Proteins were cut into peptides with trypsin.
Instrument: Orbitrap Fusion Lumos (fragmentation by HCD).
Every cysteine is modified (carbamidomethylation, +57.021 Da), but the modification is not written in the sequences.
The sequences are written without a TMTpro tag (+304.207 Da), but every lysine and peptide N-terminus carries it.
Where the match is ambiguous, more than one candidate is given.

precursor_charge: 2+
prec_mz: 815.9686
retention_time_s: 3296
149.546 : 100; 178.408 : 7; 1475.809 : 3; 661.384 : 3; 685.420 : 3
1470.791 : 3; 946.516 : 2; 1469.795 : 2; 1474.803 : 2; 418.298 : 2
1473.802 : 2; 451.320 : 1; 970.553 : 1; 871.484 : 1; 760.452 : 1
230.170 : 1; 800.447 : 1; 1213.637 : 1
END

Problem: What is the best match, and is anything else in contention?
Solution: {"LQDVADSFK": "90%"}

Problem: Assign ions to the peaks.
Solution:
- b1, 418.298
- y1, 451.320
- b3, 661.384
- y3, 685.420
- b4, 760.452
- y4, 800.447
- y5, 871.484
- b6, 946.516
- y6, 970.553
- y8, 1213.637

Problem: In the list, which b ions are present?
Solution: b1, b3, b4 and b6.

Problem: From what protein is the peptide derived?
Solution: RANBP2-like and GRIP domain-containing protein 1 (RGPD1, P0DJD0), residues 1434 to 1442; it is shared, with other genes numbering 6.

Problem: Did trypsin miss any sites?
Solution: None present.

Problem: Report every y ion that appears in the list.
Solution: y1, y3, y4, y5, y6 and y8.